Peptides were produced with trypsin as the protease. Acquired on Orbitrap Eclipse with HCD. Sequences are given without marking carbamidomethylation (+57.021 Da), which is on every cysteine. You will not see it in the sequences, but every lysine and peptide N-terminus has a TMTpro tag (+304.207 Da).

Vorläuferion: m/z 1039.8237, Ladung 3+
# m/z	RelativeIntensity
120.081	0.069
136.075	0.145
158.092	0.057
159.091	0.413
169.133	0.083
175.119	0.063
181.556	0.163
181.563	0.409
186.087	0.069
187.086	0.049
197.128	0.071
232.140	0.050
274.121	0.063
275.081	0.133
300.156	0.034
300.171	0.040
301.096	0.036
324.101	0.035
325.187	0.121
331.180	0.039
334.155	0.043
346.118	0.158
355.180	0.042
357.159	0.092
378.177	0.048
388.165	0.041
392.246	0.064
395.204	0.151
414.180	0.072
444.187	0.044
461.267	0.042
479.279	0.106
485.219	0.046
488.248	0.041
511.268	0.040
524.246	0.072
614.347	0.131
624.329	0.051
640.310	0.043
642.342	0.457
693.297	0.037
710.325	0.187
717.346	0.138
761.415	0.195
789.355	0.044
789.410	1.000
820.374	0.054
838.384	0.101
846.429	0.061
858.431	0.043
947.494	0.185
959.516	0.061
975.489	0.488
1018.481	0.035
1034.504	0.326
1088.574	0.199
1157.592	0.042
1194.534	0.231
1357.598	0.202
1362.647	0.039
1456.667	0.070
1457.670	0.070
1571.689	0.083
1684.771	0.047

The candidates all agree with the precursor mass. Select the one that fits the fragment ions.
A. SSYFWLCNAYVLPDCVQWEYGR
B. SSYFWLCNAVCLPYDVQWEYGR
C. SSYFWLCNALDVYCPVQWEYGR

C
Tally of matched b and y ions: 14 for A, 14 for B and 19 for C.

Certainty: confident
What each peak is:
789.410	b4+
975.489	b5+
642.342	b3+
159.091	immonium W
1034.504	y8+
1194.534	y9+
1357.598	y10+
1088.574	b6+
761.415	a4+
710.325	y5+
947.494	a5+
346.118	int CNA
395.204	y3+
136.075	immonium Y
275.081	int CN
614.347	a3+
325.187	int PVQ
479.279	b2+
838.384	y6+
357.159	int CPV
1571.689	y12+
169.133	int PV-CO
524.246	y4+
197.128	int PV
1457.670	y11+ isotope
1456.667	y11+
120.081	immonium F
186.087	int NA
392.246	b1+
175.119	y1+
274.121	int LC
158.092	y1-NH3+
820.374	y6-H2O+
624.329	b3-H2O+
232.140	y2+
378.177	y3-NH3+
1684.771	y13+
485.219	int CPVQ
444.187	int QWE
334.155	int FW
640.310	int PVQWE
461.267	b2-H2O+
388.165	int LCN
300.171	int WL
511.268	int PVQW
1362.647	b8+
693.297	y5-NH3+
324.101	int YC
300.156	int ALD